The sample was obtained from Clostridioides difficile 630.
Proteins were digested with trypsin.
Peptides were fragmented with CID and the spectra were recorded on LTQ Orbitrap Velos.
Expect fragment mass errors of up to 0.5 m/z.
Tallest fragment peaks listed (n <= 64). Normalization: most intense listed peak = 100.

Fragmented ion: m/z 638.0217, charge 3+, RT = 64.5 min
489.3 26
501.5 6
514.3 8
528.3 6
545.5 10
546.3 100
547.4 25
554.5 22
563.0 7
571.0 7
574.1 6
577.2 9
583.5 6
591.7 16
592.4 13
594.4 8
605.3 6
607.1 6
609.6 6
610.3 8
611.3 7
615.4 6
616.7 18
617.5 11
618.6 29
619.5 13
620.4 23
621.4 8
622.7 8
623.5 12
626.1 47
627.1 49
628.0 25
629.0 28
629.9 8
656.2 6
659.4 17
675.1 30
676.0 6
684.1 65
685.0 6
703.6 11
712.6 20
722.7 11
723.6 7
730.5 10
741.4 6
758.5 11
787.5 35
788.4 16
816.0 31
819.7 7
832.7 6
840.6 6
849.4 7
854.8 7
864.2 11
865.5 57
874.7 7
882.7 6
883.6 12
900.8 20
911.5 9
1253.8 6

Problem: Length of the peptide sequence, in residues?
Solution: 19 residues long.

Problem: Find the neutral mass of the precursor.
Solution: By the relation M = (m/z − 1.00728) × 3, M is 1911.043 Da.

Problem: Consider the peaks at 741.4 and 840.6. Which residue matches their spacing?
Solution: Difference 99.2, in line with valine (V) (residue mass 99.1).

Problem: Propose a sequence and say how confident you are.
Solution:
* GQTQVLNVATLGALGDVQK | 0.99

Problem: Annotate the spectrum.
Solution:
546.3	y5
684.1	b14++
627.1	b13++
787.5	y8
675.1	b14-H2O++
618.6	b13-H2O++
489.3	y4
547.4	y5 M+1
554.5	b11-H2O++
712.6	b15++
659.4	y6
591.7	b12++
788.4	y8 M+1
883.6	b18++
703.6	b15-H2O++
864.2	y17++
730.5	y7
911.5	b9
514.3	b5
610.3	b6-NH3
819.7	b17++
840.6	b8
741.4	b7
1253.8	b13
501.5	y10++

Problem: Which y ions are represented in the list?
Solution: y4, y5, y6, y7, y8, y10 and y17.

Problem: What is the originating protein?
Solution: Polyribonucleotide nucleotidyltransferase (pnp, Q18BI4), residues 348 to 366.

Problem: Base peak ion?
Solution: m/z 546.3, ion y5, the last 5 residues (GDVQK), charge 1+.